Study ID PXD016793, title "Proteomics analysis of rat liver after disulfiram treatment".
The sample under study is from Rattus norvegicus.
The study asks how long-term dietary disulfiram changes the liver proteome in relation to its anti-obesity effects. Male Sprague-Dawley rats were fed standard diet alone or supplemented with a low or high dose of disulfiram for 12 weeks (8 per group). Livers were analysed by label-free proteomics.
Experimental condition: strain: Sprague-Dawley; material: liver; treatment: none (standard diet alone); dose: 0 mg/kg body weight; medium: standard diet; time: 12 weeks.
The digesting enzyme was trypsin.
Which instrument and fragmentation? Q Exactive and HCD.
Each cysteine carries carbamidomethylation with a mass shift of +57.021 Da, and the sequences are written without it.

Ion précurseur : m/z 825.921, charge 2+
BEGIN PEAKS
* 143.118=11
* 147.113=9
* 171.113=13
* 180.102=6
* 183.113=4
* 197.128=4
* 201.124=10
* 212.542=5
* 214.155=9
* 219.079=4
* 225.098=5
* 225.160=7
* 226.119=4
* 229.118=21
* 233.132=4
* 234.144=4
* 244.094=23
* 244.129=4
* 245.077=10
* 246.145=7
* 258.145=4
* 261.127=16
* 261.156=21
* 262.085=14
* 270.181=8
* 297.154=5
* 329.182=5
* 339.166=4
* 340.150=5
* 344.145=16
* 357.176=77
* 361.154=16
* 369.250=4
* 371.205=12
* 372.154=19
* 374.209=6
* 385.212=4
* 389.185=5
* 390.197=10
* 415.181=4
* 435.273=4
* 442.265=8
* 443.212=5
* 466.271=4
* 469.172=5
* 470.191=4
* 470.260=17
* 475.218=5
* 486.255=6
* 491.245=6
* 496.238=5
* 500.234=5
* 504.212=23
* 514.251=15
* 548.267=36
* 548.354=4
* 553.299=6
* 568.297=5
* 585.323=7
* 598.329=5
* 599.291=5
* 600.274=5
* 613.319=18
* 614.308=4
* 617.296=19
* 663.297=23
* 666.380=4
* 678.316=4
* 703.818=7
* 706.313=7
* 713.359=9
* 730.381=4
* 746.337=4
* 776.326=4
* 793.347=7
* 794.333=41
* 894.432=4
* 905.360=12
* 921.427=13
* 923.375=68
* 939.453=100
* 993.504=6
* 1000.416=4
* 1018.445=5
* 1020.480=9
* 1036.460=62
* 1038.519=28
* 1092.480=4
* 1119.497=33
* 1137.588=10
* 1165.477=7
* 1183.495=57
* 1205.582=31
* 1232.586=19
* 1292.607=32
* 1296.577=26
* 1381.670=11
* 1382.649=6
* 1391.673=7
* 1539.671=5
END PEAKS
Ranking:
#1 GLVDEVVPEDQVHSK: 99%
Matched intensity: 23%; Backbone bonds with an ion: 11 of 14; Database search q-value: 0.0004; From protein: Enoyl-CoA delta isomerase 1, mitochondrial (Eci1, P23965); Precursor neutral mass: 1649.827 Da; Specificity: one end was not made by the enzyme
Labelled peaks: [(143.118, "a2"), (147.113, "y1"), (171.113, "b2"), (234.144, "y2"), (270.181, "b3"), (344.145, "internal VDE"), (371.205, "y3"), (385.212, "b4"), (443.212, "internal VDEV"), (470.191, "internal PEDQ"), (486.255, "a5"), (496.238, "b5-H2O"), (514.251, "b5"), (585.323, "a6"), (598.329, "y5"), (613.319, "b6"), (706.313, "internal PEDQVH"), (713.359, "y6"), (939.453, "y8"), (1038.519, "y9"), (1137.588, "y10"), (1381.670, "y12")]